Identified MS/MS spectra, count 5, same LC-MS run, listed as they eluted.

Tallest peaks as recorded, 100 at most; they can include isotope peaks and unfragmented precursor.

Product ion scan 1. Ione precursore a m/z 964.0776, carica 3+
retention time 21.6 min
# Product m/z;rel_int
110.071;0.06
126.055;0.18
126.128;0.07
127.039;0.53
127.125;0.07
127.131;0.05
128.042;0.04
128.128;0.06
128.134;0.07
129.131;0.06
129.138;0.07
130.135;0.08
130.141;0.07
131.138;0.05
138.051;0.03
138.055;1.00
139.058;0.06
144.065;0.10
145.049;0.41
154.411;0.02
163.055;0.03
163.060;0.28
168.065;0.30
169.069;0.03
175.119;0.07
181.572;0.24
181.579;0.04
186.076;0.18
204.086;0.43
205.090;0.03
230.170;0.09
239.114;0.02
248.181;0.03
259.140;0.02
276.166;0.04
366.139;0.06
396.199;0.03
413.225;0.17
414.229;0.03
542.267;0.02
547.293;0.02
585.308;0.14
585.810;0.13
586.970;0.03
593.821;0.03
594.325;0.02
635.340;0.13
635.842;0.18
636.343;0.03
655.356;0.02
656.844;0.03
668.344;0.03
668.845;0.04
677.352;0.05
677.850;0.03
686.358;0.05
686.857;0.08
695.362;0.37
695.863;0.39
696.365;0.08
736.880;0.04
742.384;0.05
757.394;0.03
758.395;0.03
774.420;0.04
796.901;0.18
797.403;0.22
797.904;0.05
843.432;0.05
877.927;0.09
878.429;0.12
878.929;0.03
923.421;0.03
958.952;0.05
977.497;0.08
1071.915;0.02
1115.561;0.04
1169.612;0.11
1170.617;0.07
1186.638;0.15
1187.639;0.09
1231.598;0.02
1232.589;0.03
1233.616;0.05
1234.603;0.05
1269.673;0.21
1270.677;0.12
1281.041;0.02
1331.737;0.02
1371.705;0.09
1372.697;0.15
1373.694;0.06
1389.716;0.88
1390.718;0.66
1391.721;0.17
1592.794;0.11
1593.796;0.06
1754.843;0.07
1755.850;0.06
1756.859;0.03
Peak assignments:
y(1)+: 175.12
y(2)+: 276.17
y(3)+: 413.23
y(4)+: 542.27
y(5)+: 655.36
y(6)+: 742.38
y(7)+: 843.43
b(5)+: 774.42
y(2)-NH3+: 259.14
y(3)-NH3+: 396.20
b(5)-NH3+: 757.39
oxonium HexNAc fragment: 138.06
oxonium HexNAc fragment: 144.07
oxonium HexNAc-2H2O: 168.07
oxonium HexNAc-H2O: 186.08
oxonium HexNAc: 204.09
oxonium HexHexNAc: 366.14
Y0++: 593.82
Y1++: 695.36
Y2++: 796.90
Y3++: 877.93
Y4++: 958.95
Y0+: 1186.64
Y1+: 1389.72
Y2+: 1592.79
Y3+: 1754.84
internal HT: 239.11
immonium H: 110.07
whole tag: 230.17
reporter: 126.13
reporter: 127.13
reporter: 127.13
reporter: 128.13
reporter: 128.13
reporter: 129.13
reporter: 129.14
reporter: 130.14
reporter: 130.14
reporter: 131.14
oxonium HexNAc fragment M+1: 139.06
oxonium HexNAc-2H2O M+1: 169.07
oxonium HexNAc M+1: 205.09
y(3)+ M+1: 414.23
Y0++ M+1: 594.33
Y1++ M+1: 695.86
Y1++ M+2: 696.37
b(5)-NH3+ M+1: 758.40
Y2++ M+1: 797.40
Y2++ M+2: 797.90
Y3++ M+1: 878.43
Y3++ M+2: 878.93
Y0+ M+1: 1187.64
Y1+ M+1: 1390.72
Y1+ M+2: 1391.72
Y2+ M+1: 1593.80
Y3+ M+1: 1755.85
Y3+ M+2: 1756.86
Proposed peptides:
* [TMT6plex]-N[Glycan:HexNAc2Hex8]TSLEHTR picked at isotope +1 [0.90]
Backbone bonds with an ion: 7 of 7 | Source protein: Protein disulfide-isomerase TMX3 (Tmx3, Q8BXZ1) | Position in protein: 261-268 | Residues whose order the peaks leave open: none

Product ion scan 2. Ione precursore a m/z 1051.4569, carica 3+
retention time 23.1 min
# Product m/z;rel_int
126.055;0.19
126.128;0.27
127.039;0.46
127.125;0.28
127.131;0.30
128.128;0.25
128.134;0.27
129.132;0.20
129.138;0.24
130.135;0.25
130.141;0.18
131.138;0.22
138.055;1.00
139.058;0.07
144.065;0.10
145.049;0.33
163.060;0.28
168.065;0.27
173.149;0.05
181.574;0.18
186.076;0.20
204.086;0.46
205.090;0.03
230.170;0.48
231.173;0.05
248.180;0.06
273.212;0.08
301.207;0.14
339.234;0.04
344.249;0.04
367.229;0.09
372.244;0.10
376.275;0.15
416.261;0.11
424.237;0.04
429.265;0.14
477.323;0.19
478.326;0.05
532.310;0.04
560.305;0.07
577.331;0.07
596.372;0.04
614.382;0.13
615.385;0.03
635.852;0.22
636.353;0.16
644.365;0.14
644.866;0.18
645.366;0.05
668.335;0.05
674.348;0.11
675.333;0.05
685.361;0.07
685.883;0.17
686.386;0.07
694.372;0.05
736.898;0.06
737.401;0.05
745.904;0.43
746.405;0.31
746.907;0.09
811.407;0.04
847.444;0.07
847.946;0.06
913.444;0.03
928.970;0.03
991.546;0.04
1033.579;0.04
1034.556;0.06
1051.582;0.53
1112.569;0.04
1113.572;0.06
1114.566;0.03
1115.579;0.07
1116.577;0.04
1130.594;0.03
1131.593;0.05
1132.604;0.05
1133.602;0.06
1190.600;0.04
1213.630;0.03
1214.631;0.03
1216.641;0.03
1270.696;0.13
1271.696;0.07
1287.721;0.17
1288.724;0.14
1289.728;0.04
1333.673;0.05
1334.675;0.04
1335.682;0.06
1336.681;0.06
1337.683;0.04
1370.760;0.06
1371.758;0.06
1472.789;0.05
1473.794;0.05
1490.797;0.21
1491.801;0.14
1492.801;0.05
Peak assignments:
y(1)+: 376.28
y(2)+: 477.32
y(3)+: 614.38
b(1)+: 301.21
b(2)+: 372.24
b(3)+: 429.27
b(4)+: 560.31
b(5)+: 674.35
b(6)+: 811.41
y(3)-H2O+: 596.37
a(1)+: 273.21
a(2)+: 344.25
a(4)+: 532.31
oxonium HexNAc fragment: 138.06
oxonium HexNAc fragment: 144.07
oxonium HexNAc-2H2O: 168.07
oxonium HexNAc-H2O: 186.08
oxonium HexNAc: 204.09
Y0++: 644.37
Y1++: 745.90
Y2++: 847.44
Y0+: 1287.72
Y1+: 1490.80
whole tag: 230.17
reporter: 126.13
reporter: 127.13
reporter: 127.13
reporter: 128.13
reporter: 128.13
reporter: 129.13
reporter: 129.14
reporter: 130.14
reporter: 130.14
reporter: 131.14
oxonium HexNAc fragment M+1: 139.06
oxonium HexNAc M+1: 205.09
whole tag M+1: 231.17
y(2)+ M+1: 478.33
y(3)+ M+1: 615.39
Y0++ M+1: 644.87
Y0++ M+2: 645.37
Y1++ M+1: 746.41
Y1++ M+2: 746.91
Y2++ M+1: 847.95
Y0+ M+1: 1288.72
Y0+ M+2: 1289.73
Y1+ M+1: 1491.80
Y1+ M+2: 1492.80
Proposed peptides:
* [TMT6plex]-AAGMN[Glycan:HexNAc2Hex9]HTK[TMT6plex] [0.90]
Backbone bonds with an ion: 7 of 7 | Source protein: Protein sel-1 homolog 1 (Sel1l, Q9Z2G6) | Position in protein: 209-216 | Residues whose order the peaks leave open: none

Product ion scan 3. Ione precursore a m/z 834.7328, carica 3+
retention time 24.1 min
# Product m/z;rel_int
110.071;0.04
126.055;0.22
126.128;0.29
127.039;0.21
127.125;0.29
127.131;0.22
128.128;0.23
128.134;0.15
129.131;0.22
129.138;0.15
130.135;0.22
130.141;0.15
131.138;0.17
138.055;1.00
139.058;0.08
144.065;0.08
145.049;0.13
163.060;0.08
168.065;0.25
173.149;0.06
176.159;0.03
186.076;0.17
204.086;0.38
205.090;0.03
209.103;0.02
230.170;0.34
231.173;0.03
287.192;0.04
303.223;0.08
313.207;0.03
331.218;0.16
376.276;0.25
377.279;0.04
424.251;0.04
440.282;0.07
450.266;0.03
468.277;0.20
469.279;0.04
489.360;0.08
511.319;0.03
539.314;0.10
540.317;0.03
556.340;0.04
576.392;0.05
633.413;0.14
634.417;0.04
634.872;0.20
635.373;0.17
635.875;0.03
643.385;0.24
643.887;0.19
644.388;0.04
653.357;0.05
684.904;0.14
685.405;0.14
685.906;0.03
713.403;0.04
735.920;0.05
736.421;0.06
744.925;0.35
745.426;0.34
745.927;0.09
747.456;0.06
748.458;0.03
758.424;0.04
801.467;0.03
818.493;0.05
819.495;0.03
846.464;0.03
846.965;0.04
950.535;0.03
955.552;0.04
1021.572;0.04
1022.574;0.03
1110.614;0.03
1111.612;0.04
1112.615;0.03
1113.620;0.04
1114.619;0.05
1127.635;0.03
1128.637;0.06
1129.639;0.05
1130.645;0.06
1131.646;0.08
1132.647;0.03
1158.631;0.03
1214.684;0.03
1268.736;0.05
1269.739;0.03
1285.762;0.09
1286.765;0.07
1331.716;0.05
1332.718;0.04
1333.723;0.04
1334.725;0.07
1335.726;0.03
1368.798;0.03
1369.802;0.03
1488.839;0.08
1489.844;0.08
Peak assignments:
y(1)+: 376.28
y(2)+: 489.36
y(3)+: 576.39
y(4)+: 633.41
y(5)+: 747.46
y(6)+: 818.49
y(7)+: 955.55
b(1)+: 331.22
b(2)+: 468.28
b(3)+: 539.31
b(4)+: 653.36
y(6)-NH3+: 801.47
b(2)-H2O+: 450.27
a(1)+: 303.22
a(2)+: 440.28
a(3)+: 511.32
oxonium HexNAc fragment: 138.06
oxonium HexNAc fragment: 144.07
oxonium HexNAc-2H2O: 168.07
oxonium HexNAc-H2O: 186.08
oxonium HexNAc: 204.09
Y0++: 643.39
Y1++: 744.93
Y2++: 846.46
Y0+: 1285.76
Y1+: 1488.84
internal HA: 209.10
immonium H: 110.07
whole tag: 230.17
reporter: 126.13
reporter: 127.13
reporter: 127.13
reporter: 128.13
reporter: 128.13
reporter: 129.13
reporter: 129.14
reporter: 130.14
reporter: 130.14
reporter: 131.14
oxonium HexNAc fragment M+1: 139.06
oxonium HexNAc M+1: 205.09
whole tag M+1: 231.17
y(1)+ M+1: 377.28
b(2)+ M+1: 469.28
b(3)+ M+1: 540.32
y(4)+ M+1: 634.42
Y0++ M+1: 643.89
Y0++ M+2: 644.39
Y1++ M+1: 745.43
Y1++ M+2: 745.93
y(5)+ M+1: 748.46
y(6)+ M+1: 819.50
Y2++ M+1: 846.97
Y0+ M+1: 1286.77
Y1+ M+1: 1489.84
Proposed peptides:
* [TMT6plex]-THAN[Glycan:HexNAc2Hex5]GSIK[TMT6plex] [0.90]
Backbone bonds with an ion: 7 of 7 | Source protein: Prolow-density lipoprotein receptor-related protein 1 (Lrp1, Q91ZX7) | Position in protein: 2115-2122 | Residues whose order the peaks leave open: none

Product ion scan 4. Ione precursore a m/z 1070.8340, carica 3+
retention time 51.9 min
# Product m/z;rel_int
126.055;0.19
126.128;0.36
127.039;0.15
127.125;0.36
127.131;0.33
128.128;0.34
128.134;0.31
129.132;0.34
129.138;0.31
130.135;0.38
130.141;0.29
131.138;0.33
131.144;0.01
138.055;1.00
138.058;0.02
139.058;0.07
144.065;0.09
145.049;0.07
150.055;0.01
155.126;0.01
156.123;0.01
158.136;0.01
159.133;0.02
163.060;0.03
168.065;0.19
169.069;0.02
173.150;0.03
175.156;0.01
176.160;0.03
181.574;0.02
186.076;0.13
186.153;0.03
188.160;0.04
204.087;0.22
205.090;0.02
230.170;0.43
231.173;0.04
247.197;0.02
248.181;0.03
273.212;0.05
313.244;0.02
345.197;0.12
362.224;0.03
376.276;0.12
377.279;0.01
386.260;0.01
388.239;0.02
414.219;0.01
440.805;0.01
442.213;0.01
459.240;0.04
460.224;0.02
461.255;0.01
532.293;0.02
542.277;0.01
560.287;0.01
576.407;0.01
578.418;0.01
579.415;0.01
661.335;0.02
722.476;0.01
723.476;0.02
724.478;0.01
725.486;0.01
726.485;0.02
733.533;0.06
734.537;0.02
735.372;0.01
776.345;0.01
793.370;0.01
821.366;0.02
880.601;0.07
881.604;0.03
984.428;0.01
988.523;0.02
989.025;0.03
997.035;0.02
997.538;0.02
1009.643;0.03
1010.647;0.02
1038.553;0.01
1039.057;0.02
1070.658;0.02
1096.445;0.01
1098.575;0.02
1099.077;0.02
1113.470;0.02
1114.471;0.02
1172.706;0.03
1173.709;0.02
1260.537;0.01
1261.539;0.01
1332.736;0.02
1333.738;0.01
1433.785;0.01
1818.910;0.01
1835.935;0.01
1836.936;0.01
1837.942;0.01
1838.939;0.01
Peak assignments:
y(1)+: 376.28
y(2)+: 733.53
y(3)+: 880.60
y(3)++: 440.81
y(4)+: 1009.64
y(5)+: 1172.71
y(6)+: 1332.74
y(7)+: 1433.79
b(1)+: 345.20
b(2)+: 459.24
b(3)+: 560.29
b(4)+: 661.34
b(5)+: 821.37
b(6)+: 984.43
b(7)+: 1113.47
b(8)+: 1260.54
b(2)-NH3+: 442.21
b(3)-H2O+: 542.28
b(7)-NH3+: 1096.45
a(3)+: 532.29
a(5)+: 793.37
oxonium HexNAc fragment: 138.06
oxonium HexNAc fragment: 144.07
oxonium HexNAc-2H2O: 168.07
oxonium HexNAc-H2O: 186.08
oxonium HexNAc: 204.09
Y0++: 997.04
Y1++: 1098.58
whole tag: 230.17
reporter: 126.13
reporter: 127.13
reporter: 127.13
reporter: 128.13
reporter: 128.13
reporter: 129.13
reporter: 129.14
reporter: 130.14
reporter: 130.14
reporter: 131.14
reporter: 131.14
oxonium HexNAc fragment M+1: 139.06
oxonium HexNAc-2H2O M+1: 169.07
oxonium HexNAc M+1: 205.09
whole tag M+1: 231.17
y(1)+ M+1: 377.28
y(2)+ M+1: 734.54
y(3)+ M+1: 881.60
Y0++ M+1: 997.54
y(4)+ M+1: 1010.65
Y1++ M+1: 1099.08
b(7)+ M+1: 1114.47
y(5)+ M+1: 1173.71
b(8)+ M+1: 1261.54
y(6)+ M+1: 1333.74
Proposed peptides:
* [TMT6plex]-DN[Glycan:HexNAc2Hex5]TTC[Carbamidomethyl]YEFK[TMT6plex]K[TMT6plex] picked at isotope +1 [0.90]
Backbone bonds with an ion: 9 of 9 | Source protein: Prolow-density lipoprotein receptor-related protein 1 (Lrp1, Q91ZX7) | Position in protein: 1575-1584 | Residues whose order the peaks leave open: none

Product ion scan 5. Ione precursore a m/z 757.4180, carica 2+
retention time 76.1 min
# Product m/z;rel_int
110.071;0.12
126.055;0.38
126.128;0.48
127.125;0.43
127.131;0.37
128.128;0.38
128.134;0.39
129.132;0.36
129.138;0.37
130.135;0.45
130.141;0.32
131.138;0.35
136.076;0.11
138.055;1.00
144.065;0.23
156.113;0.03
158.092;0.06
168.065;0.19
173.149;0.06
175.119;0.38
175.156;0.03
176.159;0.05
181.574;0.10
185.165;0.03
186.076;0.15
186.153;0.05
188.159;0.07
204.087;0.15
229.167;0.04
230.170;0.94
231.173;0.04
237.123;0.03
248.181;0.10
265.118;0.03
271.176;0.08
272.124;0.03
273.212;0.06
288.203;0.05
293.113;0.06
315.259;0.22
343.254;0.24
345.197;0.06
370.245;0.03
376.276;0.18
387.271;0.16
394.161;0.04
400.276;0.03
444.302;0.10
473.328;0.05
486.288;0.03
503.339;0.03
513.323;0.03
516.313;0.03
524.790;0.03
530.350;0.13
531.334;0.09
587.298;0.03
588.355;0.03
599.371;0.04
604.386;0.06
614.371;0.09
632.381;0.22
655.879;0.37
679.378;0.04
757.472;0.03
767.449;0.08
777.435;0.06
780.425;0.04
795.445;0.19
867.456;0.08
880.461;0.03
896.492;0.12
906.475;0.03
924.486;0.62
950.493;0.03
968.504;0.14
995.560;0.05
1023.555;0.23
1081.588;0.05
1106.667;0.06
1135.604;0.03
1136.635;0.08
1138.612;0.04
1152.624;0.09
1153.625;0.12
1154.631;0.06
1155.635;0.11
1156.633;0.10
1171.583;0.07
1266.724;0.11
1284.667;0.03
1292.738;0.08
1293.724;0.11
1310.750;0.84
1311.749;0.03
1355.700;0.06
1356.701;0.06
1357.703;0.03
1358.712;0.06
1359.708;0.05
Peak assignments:
y(1)+: 175.12
y(2)+: 288.20
y(3)+: 387.27
y(4)+: 516.31
y(5)+: 679.38
y(6)+: 780.43
y(7)+: 867.46
y(8)+: 968.50
b(1)+: 343.25
b(2)+: 444.30
b(3)+: 531.33
b(4)+: 632.38
b(5)+: 795.45
b(6)+: 924.49
b(7)+: 1023.56
b(8)+: 1136.64
y(1)-NH3+: 158.09
y(2)-NH3+: 271.18
y(3)-NH3+: 370.25
y(8)-H2O+: 950.49
b(3)-H2O+: 513.32
b(4)-H2O+: 614.37
b(5)-H2O+: 777.44
b(6)-H2O+: 906.48
a(1)+: 315.26
a(3)+: 503.34
a(4)+: 604.39
a(5)+: 767.45
a(6)+: 896.49
a(7)+: 995.56
oxonium HexNAc fragment: 138.06
oxonium HexNAc fragment: 144.07
oxonium HexNAc-2H2O: 168.07
oxonium HexNAc-H2O: 186.08
oxonium HexNAc: 204.09
Y0++: 655.88
Y0+: 1310.75
internal TY-CO: 237.12
internal TY: 265.12
internal YE: 293.11
internal TYE: 394.16
immonium Y: 136.08
whole tag: 230.17
reporter: 126.13
reporter: 127.13
reporter: 127.13
reporter: 128.13
reporter: 128.13
reporter: 129.13
reporter: 129.14
reporter: 130.14
reporter: 130.14
reporter: 131.14
whole tag M+1: 231.17
Y0+ M+1: 1311.75
Proposed peptides:
* [TMT6plex]-ITSTYEVIR + O-linked sugar of composition HexNAc1 (+203.079 Da) (site open) [0.90]

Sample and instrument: Taxonomy: Mus musculus. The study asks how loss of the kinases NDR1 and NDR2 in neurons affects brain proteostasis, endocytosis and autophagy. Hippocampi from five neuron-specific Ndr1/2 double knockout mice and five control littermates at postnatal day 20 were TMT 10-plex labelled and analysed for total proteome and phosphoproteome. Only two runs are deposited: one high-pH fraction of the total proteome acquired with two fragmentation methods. The sample was digested using trypsin. Note that the data were acquired on Orbitrap Eclipse with HCD fragmentation.